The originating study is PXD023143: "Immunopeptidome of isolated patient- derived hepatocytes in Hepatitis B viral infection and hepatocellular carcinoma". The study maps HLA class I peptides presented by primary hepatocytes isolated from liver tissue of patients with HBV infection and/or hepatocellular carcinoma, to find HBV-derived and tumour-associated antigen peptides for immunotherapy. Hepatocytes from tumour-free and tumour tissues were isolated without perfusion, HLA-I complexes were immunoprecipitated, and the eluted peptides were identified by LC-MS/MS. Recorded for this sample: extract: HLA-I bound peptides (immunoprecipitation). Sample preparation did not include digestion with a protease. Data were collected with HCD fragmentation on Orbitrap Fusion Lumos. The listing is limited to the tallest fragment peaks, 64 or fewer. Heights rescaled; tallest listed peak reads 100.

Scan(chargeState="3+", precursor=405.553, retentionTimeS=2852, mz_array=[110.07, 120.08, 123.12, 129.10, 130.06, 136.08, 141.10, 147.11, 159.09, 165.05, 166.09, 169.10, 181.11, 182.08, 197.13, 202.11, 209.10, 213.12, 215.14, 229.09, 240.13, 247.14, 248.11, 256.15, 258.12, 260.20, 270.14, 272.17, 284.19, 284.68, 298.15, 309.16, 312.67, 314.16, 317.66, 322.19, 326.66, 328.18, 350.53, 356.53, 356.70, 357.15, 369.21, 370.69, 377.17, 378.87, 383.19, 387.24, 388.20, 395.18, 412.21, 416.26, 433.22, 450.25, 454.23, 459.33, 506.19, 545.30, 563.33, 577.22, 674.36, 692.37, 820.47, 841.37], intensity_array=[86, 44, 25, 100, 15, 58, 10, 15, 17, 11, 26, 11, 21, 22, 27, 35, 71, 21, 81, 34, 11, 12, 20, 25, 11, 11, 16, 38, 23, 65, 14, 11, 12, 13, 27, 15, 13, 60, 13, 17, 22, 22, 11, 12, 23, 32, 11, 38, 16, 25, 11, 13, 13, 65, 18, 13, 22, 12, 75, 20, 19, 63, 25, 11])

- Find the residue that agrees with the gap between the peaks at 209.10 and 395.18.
  The spacing comes out at 186.08. That corresponds to tryptophan (W), residue mass 186.08.

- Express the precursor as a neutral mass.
  1213.637 Da, obtained as 3 × (m/z − 1.00728).

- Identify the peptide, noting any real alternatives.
  HAWKEIQRF
Assignment confidence: almost certain

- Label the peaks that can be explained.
  y1 +F (166.09), y2 +R (322.19), y3 +Q (450.25), y4 +I (563.33), y5 +E (692.37), y6 +K (820.47), b2 +HA (209.10), b3 +W (395.18), b5²⁺ +KE (326.66), y3-NH3 (433.22), y5-H2O (674.36), b3-H2O (377.17), b5-H2O²⁺ (317.66), a2 (181.11), H immonium (110.07), F immonium (120.08), W immonium (159.09)

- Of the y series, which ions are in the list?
  y1, y2, y3, y4, y5 and y6.

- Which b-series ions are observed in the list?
  b2, b3 and b5.

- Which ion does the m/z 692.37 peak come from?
  m/z 692.37 is labelled y5, which refers to the last 5 residues (EIQRF), charge 1+.